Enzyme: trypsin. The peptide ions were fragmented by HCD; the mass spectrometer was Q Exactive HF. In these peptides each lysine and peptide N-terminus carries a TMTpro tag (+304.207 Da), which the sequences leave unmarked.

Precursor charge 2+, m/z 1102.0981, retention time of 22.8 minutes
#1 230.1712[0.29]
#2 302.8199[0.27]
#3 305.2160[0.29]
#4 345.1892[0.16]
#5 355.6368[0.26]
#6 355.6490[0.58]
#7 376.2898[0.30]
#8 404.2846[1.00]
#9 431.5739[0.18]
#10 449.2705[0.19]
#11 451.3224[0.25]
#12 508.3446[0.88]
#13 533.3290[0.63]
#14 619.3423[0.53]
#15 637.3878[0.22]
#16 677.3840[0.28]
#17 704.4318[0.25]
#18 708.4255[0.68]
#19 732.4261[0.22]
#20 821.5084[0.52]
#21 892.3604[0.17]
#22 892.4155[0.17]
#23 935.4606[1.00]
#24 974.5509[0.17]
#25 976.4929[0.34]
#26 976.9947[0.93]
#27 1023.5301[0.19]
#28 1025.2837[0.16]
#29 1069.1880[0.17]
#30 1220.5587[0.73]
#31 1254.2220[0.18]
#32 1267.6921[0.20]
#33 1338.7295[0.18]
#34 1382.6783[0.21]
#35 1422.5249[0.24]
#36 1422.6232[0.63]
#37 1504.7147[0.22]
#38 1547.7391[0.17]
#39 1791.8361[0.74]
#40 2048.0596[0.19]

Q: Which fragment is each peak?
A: 451.3224 y1 +K, 508.3446 y2 +G, 637.3878 y3 +E, 708.4255 y4 +A, 821.5084 y5 +L, 1267.6921 y10, 1338.7295 y11 +A, 404.2846 b1 +V, 533.3290 b2 +E, 677.3840 b4 +GS, 1023.5301 b8, 1382.6783 b12, 376.2898 a1, 305.2160 intact tag

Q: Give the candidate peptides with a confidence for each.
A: VEGSSTASSGSQLAEGK (0.99)

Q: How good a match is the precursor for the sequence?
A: The theoretical value, m/z 1102.0885, yields a relative error of +8.7 ppm.

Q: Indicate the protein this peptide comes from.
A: Constitutive coactivator of PPAR-gamma-like protein 1 (FAM120A, Q6A0A9), residues 501 to 517.

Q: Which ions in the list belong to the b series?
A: b1, b2, b4, b8 and b12.